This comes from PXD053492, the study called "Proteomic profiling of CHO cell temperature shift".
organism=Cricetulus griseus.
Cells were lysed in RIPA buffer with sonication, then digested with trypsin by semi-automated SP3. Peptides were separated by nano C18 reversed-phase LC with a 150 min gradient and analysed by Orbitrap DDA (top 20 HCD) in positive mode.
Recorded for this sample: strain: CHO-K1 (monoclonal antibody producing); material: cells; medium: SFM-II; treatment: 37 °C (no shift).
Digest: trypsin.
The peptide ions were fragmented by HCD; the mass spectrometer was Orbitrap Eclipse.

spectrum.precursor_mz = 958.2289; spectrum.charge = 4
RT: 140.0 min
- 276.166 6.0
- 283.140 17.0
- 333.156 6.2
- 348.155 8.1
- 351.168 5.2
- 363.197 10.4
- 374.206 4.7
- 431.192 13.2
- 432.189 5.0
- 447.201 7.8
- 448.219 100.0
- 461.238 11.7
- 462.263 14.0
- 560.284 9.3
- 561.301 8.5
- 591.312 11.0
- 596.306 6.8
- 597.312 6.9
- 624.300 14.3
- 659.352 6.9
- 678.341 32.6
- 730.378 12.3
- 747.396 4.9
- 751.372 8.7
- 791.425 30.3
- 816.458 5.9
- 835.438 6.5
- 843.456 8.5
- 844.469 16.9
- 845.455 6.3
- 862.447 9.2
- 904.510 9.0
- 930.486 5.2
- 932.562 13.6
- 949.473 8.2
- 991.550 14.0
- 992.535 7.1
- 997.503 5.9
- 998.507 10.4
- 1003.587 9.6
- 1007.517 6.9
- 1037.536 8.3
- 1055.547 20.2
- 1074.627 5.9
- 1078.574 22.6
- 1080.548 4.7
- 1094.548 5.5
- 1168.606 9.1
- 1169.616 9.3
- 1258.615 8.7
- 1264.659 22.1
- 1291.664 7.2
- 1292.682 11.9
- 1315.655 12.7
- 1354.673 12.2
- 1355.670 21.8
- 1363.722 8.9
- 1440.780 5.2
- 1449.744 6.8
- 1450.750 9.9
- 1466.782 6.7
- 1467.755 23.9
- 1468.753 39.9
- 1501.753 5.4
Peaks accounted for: 276.166 = y2; 363.197 = y3; 462.263 = y4; 591.312 = y5; 678.341 = y6; 791.425 = y7; 816.458 = b9-NH3; 904.510 = y8; 932.562 = b10; 991.550 = y9; 1003.587 = b11; 1074.627 = b12; 1078.574 = y10; 1264.659 = y11; 1363.722 = b15
Peptide: LLLGPNGPAVAASSDLTSEEEEGQSLWSSILSEVSTR (very likely, 90%)
Modified residues: none | Elemental formula: C164H265N43O62 | Mass error: -1.1 ppm | Bond coverage: 14 of 36 | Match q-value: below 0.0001 | Measured neutral mass: 3828.886 Da